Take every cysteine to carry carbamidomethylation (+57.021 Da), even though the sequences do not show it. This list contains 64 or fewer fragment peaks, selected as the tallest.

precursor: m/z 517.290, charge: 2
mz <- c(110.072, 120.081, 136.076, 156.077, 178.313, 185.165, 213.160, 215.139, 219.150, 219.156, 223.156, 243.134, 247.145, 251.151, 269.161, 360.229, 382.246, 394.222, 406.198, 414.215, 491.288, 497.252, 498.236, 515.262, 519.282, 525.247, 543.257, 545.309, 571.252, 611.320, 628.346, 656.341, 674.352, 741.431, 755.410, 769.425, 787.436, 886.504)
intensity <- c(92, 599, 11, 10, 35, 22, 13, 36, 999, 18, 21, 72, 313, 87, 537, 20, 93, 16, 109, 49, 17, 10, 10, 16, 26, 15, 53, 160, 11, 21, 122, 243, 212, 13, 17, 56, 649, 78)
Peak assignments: a(2) = 219.150 | y(6) = 787.436 | imm. F = 120.081 | y(2) = 269.161 | b(2) = 247.145 | y(5)-H2O = 656.341 | y(5) = 674.352 | y(4) = 545.309 | int. LEY = 406.198 | y(3) = 382.246 | imm. H = 110.072 | y(2)-H2O = 251.151 | y(7) = 886.504 | int. LE = 243.134 | y(6)-H2O = 769.425 | int. EYLH = 543.257 | int. YLH = 414.215 | int. LE-CO = 215.139 | int. LEYL = 519.282 | int. VL-CO = 185.165 | b(3) = 360.229 | y(6)(2+) = 394.222 | int. VL = 213.160 | imm. Y = 136.076
Likeliest peptide: FVLEYLHL
Match confidence: near certain
Modified residues: none
Molecular formula: C52H76N10O12
Backbone bonds with an ion: 6 of 7
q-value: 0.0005
Protein: Glutaminyl-peptide cyclotransferase (QPCT, Q16769)
Species: Homo sapiens
Measured neutral mass: 1032.565 Da
Termini: one end was not made by the enzyme
Residues the ladder does not order: H7-L8

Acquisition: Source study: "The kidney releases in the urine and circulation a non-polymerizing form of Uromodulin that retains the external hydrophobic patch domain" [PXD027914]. The sample was taken from Homo sapiens. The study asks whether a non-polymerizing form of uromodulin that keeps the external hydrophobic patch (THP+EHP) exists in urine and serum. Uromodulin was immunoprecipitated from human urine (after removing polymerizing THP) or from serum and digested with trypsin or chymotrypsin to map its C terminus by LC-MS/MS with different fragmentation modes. Experimental condition: method: Orbitrap Fusion Lumos, trypsin digest, EThcD. For digestion, trypsin was used. Precursors were fragmented using HCD.